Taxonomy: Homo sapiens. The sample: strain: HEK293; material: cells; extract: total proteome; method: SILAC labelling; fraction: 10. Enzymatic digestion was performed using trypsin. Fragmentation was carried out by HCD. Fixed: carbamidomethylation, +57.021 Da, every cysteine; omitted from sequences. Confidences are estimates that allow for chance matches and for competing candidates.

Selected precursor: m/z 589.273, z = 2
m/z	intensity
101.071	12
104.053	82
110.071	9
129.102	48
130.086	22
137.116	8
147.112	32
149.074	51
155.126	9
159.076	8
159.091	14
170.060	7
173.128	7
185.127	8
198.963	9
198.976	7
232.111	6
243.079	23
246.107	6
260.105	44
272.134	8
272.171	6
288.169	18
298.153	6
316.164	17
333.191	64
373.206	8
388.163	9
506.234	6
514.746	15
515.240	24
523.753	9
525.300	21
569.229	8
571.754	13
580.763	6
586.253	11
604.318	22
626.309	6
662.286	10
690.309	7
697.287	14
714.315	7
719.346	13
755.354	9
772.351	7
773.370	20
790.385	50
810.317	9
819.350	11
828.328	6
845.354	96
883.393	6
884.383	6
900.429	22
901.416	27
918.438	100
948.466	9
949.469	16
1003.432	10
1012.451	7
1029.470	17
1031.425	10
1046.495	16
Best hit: MQQADRDWK
Conf.: 0.99
PTMs: none; Share of listed intensity explained: 69%; Species: Homo sapiens; Neutral mass: 1176.531 Da; Order not fixed by the main ion series: R6-D7
Peak labels:
y1	147.112
y2	333.191
y4	604.318
y5	719.346
y6	790.385
y7	918.438
y8	1046.495
y8^2	523.753
b2	260.105
b3	388.163
b7	845.354
b8	1031.425
y1-H2O	129.102
y1-NH3	130.086
y2-NH3	316.164
y7-H2O	900.429
y7-NH3	901.416
y8-NH3	1029.470
y8-H2O^2	514.746
y8-NH3^2	515.240
b2-NH3	243.079
b7-NH3	828.328
a2	232.111
a8	1003.432
parent-NH3^2	580.763
int(DR)	272.134
imm. Q	101.071
imm. M	104.053
imm. W	159.091